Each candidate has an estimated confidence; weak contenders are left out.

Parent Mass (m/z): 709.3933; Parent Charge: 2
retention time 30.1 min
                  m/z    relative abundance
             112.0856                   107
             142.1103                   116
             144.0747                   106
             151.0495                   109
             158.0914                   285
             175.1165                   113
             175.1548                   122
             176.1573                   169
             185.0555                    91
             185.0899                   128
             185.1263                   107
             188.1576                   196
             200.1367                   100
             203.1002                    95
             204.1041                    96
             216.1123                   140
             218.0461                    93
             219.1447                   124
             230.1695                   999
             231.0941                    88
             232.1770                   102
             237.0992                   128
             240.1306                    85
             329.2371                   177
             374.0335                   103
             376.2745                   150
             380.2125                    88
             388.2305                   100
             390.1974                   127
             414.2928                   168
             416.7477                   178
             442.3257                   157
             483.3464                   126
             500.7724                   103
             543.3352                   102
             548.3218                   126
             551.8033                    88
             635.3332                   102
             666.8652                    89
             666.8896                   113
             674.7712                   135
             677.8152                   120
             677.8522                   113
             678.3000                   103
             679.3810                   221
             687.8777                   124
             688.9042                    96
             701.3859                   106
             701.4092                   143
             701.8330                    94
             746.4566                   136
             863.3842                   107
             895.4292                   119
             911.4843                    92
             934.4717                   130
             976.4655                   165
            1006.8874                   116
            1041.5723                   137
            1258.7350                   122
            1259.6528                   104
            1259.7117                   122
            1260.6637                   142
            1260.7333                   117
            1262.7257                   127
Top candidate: [+229.1629]-VLIGGAETESGR, strong, 90%
Elemental formula: C57[13C]4H105N16[15N]O21
Calculated monoisotopic mass: 1416.7775 Da
Precursor mass error: -3.9 ppm
Intensity explained: 25%
Bonds covered: 5 of 11
Annotated peaks: 175.1165: y1; 678.3000: y6; 863.3842: y9; 976.4655: y10; 329.2371: b1; 442.3257: b2; 158.0914: y1-NH3; 112.0856: R-NH3 immonium; 230.1695: intact tag

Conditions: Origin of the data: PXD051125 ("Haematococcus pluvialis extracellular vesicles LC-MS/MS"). Digestion was done with trypsin.